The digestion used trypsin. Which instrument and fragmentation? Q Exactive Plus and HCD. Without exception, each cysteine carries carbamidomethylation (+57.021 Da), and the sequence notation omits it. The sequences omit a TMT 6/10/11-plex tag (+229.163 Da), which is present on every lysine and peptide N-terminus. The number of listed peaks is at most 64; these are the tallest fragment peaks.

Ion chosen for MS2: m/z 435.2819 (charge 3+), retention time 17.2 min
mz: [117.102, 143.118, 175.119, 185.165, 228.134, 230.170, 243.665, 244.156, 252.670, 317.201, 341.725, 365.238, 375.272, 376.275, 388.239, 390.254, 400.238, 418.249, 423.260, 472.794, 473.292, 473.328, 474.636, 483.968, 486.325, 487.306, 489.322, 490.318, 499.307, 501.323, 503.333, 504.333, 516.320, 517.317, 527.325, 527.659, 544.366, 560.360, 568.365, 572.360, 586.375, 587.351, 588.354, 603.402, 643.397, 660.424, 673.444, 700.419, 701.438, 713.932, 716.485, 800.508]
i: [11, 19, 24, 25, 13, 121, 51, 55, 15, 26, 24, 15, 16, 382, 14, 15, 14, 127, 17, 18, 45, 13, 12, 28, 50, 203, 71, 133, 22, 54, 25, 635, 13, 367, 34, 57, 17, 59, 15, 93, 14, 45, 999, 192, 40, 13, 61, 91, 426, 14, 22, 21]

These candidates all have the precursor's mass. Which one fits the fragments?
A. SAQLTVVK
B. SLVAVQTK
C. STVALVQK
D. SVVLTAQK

Best fit: C

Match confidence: 0.99
Interpreted peaks: 228.13 is internal VQ, 230.17 is intact tag, 244.16 is y2-17^2, 252.67 is y2^2, 317.20 is b1, 376.28 is y1, 390.25 is a2, 400.24 is b2-18, 418.25 is b2, 486.33 is y2-18, 487.31 is y2-17, 489.32 is a3, 499.31 is b3-18, 504.33 is y2, 517.32 is b3, 560.36 is a4, 586.38 is y3-17, 588.35 is b4, 603.40 is y3, 673.44 is a5, 701.44 is b5, 716.49 is y4, 800.51 is b6
Likely interfering peptide: TGLAAGINK [z=3] - 388.24 is b2, 490.32 is y2, 501.32 is b3, 572.36 is b4, 643.40 is b5, 660.42 is y4, 700.42 is b6